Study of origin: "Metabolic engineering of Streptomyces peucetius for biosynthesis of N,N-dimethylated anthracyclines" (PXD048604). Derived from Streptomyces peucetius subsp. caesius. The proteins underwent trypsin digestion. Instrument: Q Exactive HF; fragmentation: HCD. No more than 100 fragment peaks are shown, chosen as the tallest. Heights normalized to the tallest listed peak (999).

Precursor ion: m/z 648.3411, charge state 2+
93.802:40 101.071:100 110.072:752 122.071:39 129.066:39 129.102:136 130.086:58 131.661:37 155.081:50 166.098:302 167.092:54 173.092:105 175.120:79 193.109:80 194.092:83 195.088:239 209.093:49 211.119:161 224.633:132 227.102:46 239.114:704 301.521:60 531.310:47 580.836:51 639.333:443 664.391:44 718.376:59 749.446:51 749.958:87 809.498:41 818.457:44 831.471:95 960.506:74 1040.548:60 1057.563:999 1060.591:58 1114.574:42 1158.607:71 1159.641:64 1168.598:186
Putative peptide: HTPELTQNLSR
How sure: 0.99
Modified residues: none | Calculated monoisotopic mass: 1294.6630 Da | Intensity explained: 63% | Backbone bonds with an ion: 6 of 10 | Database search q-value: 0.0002 | Precursor neutral mass: 1294.668 Da
Annotated peaks: imm. Q = 101.071; imm. H = 110.072; y1 = 175.120; int(PE-H2O) = 209.093; a2 = 211.119; int(PE) = 227.102; b2 = 239.114; parent-H2O(2+) = 639.333; y6 = 718.376; y7 = 831.471; y8 = 960.506; y9-NH3 = 1040.548; y9 = 1057.563; y10 = 1158.607